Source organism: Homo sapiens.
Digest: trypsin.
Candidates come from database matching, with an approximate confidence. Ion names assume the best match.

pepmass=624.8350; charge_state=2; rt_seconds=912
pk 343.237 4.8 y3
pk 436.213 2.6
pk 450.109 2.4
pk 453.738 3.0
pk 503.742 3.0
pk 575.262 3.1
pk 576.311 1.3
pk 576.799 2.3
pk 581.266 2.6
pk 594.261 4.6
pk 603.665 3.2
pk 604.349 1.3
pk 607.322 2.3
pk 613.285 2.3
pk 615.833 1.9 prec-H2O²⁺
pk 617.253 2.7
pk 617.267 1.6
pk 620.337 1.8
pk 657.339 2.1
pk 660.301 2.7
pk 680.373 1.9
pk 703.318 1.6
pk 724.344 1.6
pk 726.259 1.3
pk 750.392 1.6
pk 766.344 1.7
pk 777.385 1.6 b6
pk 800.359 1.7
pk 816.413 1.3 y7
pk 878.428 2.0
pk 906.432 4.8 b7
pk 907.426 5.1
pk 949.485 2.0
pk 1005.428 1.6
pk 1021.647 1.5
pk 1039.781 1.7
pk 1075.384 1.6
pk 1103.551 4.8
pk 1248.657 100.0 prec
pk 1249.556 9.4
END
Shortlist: {"LYRETNEPVK": "very likely"}
Chemical formula: C55H89N15O18
Error: +3.6 ppm
Matched intensity: 57%
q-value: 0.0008
Measured neutral mass: 1247.655 Da